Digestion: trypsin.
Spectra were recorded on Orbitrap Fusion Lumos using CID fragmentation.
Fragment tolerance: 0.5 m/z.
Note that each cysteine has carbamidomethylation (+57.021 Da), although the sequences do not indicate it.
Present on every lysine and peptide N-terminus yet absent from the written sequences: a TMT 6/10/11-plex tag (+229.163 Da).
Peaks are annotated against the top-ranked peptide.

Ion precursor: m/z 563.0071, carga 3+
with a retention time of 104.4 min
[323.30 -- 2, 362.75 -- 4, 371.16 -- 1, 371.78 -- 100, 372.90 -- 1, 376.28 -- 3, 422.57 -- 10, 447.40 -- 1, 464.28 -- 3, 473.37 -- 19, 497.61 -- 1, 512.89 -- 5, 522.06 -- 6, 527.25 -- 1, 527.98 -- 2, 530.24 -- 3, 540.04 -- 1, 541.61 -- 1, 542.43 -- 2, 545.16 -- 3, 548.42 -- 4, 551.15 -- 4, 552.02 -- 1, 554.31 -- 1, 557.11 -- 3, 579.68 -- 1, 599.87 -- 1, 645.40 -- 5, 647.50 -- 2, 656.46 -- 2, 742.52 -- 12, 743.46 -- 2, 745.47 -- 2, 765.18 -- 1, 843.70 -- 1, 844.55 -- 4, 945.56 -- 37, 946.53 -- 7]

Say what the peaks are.
376.28 is y1 | 548.42 is y3 | 645.40 is y4 | 323.30 is y4²⁺ | 742.52 is y5 | 371.78 is y5²⁺ | 422.57 is y6²⁺ | 844.55 is b6 | 945.56 is b7 | 473.37 is b7²⁺ | 522.06 is b8²⁺ | 656.46 is b11²⁺ | 464.28 is b7-H2O²⁺ | 512.89 is b8-H2O²⁺ | 557.11 is p-H2O³⁺ | 743.46 is y5 13C | 946.53 is b7 13C

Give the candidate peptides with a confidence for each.
SLTVDVTPPTAK - 99%